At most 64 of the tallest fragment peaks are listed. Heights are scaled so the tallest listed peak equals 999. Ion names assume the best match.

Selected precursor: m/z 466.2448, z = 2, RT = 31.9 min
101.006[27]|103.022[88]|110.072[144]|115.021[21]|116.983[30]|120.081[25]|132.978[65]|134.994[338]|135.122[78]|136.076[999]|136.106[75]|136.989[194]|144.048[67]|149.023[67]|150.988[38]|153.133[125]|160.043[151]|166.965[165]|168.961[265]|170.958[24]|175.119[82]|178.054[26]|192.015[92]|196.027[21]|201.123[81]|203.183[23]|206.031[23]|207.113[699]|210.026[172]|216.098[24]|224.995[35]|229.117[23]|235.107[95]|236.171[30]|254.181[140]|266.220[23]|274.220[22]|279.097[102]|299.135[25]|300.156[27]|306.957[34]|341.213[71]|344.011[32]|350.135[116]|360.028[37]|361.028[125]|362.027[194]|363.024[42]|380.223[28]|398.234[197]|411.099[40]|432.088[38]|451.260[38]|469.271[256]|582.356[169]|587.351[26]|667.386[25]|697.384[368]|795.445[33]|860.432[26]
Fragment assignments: 153.133: y1 +K(+6.02), 254.181: y2 +T, 341.213: y3 +S, 398.234: y4 +G, 469.271: y5 +A, 582.356: y6 +I, 697.384: y7 +D, 235.107: b2 +AY, 350.135: b3 +D, 135.122: y1-H2O, 136.106: y1-NH3, 236.171: y2-H2O, 380.223: y4-H2O, 451.260: y5-H2O, 207.113: a2, 201.123: internal DI-CO, 216.098: internal AGS, 229.117: internal DI, 279.097: internal YD, 300.156: internal DIA, 136.076: immonium Y
Best hit: AYDIAGSTK(+6.02), probability 99%
Modified residues: a heavy SILAC label on K9
Molecular formula: C34[13C]6H64N10O15
Monoisotopic mass: 930.4754 Da
Precursor mass error: -0.4 ppm
Intensity explained: 56%
Bond coverage: 7 of 8
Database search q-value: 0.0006
Source protein: DNA topoisomerase 2-alpha (Top2a, Q01320)
Neutral mass: 930.475 Da
Order taken from the database: A1-Y2

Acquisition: Species of origin: Mus musculus. Sample conditions: material: embryonic stem cells; silac mix: Tet1 FLAG IP (light) vs empty vector IP (heavy). The protein sample was treated with trypsin for digestion. The mass spectrometer used was LTQ Orbitrap Velos, with HCD as the fragmentation method.